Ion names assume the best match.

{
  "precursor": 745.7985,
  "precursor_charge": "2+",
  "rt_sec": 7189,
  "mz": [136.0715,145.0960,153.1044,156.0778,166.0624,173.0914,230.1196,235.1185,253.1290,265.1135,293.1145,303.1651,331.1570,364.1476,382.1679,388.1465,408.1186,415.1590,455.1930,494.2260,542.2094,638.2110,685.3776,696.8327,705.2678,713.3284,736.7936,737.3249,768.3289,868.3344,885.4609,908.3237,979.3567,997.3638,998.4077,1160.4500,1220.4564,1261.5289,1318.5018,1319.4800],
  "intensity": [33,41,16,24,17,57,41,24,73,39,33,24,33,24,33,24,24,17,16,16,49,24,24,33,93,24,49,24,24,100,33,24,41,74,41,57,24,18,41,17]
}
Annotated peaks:
156.08 y1 +H
253.13 y2 +P
382.17 y3 +E
542.21 y4 +C(cam)
705.27 y5 +Y
868.33 y6 +Y
997.36 y7 +E
1160.45 y8 +Y
1318.50 y10 +GT
173.09 b2 +TA
331.16 b4 +GT
494.23 b5 +Y
235.12 y2-H2O
979.36 y7-H2O
768.33 b7-H2O
1220.46 b10-H2O
145.10 a2
303.17 a4
736.79 precursor-H2O++
293.11 internal-YE
What it could be:
1. TAGTYEYYC(cam)EPH, 0.99
Intensity explained: 64%; Bonds covered: 9 of 11; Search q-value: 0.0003; Peptide ends: one end was not made by the enzyme; Order taken from the database: T1-A2, G3-T4

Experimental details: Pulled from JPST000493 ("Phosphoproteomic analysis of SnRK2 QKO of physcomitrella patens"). Phosphopeptide analysis by LC-MS/MS on a TripleTOF 5600; identification with Mascot and label-free quantification with Skyline. The sample: organism: Physcomitrella patens. The proteins had been digested by trypsin. The measurements were made on TripleTOF 5600.